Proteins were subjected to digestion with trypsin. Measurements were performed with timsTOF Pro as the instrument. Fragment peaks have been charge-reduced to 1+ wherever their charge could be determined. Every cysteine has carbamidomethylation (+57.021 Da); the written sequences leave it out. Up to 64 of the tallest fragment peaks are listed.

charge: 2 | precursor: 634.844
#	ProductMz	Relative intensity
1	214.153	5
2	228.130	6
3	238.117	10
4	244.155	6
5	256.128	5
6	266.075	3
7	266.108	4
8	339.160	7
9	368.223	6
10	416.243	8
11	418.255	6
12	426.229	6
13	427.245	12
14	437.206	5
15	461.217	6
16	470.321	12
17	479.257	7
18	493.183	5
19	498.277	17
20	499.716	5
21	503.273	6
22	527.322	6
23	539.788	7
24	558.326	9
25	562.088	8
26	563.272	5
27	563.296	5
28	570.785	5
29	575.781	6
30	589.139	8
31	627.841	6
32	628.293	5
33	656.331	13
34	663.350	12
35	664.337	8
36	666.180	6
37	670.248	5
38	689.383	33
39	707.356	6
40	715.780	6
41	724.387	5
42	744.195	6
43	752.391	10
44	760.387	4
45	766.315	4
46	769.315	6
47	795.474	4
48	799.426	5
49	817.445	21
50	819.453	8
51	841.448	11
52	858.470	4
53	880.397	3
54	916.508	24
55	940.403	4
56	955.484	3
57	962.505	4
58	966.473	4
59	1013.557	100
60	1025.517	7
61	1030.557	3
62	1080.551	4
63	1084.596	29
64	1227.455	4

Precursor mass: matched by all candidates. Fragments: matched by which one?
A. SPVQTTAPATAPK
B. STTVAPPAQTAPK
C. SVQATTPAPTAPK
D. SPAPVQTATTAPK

Answer: D (SPAPVQTATTAPK). In terms of matched b and y ions, the counts are 3 for A, 2 for B, 2 for C and 9 for D.

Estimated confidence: 99%
Fragment ions: y_10 (1013.557), y_7 (689.383), y_11 (1084.596), y_9 (916.508), y_8 (817.445), y_10-H2O²⁺ (498.277), b_7-H2O (663.350), b_8 (752.391), b_3-H2O (238.117), y_4 (416.243), b_11 (1025.517), b_3 (256.128), y_8-H2O (799.426)